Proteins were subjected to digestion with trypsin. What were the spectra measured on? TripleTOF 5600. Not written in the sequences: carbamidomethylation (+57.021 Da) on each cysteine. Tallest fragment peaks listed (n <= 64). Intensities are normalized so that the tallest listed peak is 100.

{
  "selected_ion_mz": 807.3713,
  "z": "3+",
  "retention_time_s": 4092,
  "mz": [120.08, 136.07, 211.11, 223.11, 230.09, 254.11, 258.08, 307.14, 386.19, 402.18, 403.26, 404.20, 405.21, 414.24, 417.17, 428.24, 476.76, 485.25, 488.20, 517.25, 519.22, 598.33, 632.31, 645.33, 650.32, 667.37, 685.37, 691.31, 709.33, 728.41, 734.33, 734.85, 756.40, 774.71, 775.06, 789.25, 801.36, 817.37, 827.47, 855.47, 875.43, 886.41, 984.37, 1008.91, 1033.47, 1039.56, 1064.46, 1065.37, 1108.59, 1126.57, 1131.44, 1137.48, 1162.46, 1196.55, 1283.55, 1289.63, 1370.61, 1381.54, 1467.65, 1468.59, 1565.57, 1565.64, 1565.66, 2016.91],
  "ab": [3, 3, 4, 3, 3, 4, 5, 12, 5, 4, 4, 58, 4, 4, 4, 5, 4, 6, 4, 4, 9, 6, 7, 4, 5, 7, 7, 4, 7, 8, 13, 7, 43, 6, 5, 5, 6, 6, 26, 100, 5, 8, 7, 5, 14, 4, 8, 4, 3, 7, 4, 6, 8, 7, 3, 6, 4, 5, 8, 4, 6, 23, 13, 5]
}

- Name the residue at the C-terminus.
  That is lysine (K).

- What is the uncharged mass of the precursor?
  The expression (m/z − 1.00728) × 3 evaluates to 2419.092 Da.

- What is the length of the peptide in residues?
  Peptide length = 21 residues.

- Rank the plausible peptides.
  ARQEISAVPSSYFS[Phospho]GQLDPCK 99%

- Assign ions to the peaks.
  307.14 (y2), 404.20 (y3), 519.22 (y4), 632.31 (y5), 817.37 (y7), 984.37 (y8), 1131.44 (y9), 1381.54 (y11), 1468.59 (y12), 1565.64 (y13), 485.25 (b4), 598.33 (b5), 685.37 (b6), 756.40 (b7), 855.47 (b8), 428.24 (b8^2+), 476.76 (b9^2+), 1039.56 (b10), 1126.57 (b11), 1289.63 (b12), 645.33 (b12^2+), 2016.91 (b18), 1137.48 (b20^2+), 386.19 (y3-H2O), 886.41 (y8-H3PO4), 1033.47 (y9-H3PO4), 1196.55 (y10-H3PO4), 1283.55 (y11-H3PO4), 1370.61 (y12-H3PO4), 1467.65 (y13-H3PO4), 734.33 (y13-H3PO4^2+), 211.11 (b2-NH3), 1108.59 (b11-H2O), 728.41 (a7), 827.47 (a8), 774.71 (prec-H3PO4^3+), 801.36 (prec-H2O^3+), 120.08 (imm. F)

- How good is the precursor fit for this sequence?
  By calculation the m/z is 807.3699, which means an error of +1.7 ppm.

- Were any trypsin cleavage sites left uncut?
  1 (after R2).

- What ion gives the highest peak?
  m/z 855.47 corresponds to b8, i.e. the first 8 residues (ARQEISAV), charge 1+.

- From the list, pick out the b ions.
  b4, b5, b6, b7, b8, b9, b10, b11, b12, b18 and b20.